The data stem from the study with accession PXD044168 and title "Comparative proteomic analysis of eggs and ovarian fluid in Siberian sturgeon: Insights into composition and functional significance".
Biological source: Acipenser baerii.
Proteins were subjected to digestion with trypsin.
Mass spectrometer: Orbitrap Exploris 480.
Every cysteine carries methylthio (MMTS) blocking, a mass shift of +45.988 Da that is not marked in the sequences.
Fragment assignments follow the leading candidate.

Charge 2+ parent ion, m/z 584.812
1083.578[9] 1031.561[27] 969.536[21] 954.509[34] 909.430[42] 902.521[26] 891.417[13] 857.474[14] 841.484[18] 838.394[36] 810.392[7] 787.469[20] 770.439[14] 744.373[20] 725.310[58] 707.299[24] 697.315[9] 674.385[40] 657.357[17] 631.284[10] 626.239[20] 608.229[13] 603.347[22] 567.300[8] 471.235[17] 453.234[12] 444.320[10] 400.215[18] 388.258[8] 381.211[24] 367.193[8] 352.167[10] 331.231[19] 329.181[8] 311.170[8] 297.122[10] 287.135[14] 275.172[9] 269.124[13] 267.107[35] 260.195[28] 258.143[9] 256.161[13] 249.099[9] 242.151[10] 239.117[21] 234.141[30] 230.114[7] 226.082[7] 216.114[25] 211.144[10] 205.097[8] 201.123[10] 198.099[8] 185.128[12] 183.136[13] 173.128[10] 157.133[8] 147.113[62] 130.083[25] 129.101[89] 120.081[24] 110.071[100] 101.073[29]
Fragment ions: 147.113: y1 +K; 260.195: y2 +L; 331.231: y3 +A; 444.320: y4 +L; 902.521: y8; 1031.561: y9 +E; 267.107: b2 +HE; 626.239: b5 +EET; 725.310: b6 +V; 838.394: b7 +L; 909.430: b8 +A; 129.101: y1-H2O; 249.099: b2-H2O; 608.229: b5-H2O; 707.299: b6-H2O; 891.417: b8-H2O; 239.117: a2; 697.315: a6; 157.133: int. LA-CO; 173.128: int. TV-CO; 185.128: int. LA; 201.123: int. TV; 110.071: H immonium
Putative peptide: HEEETVLALK
Estimated probability: 99%
Not ruled out: nothing close
Chemical formula: C51H85N13O18; Theoretical neutral mass: 1167.6136 Da; Matched intensity: 52%; Bonds covered: 7 of 9; Observed mass: 1167.609 Da; Cleavage: one end was not made by the enzyme; Stretches of unproven order: E3-T5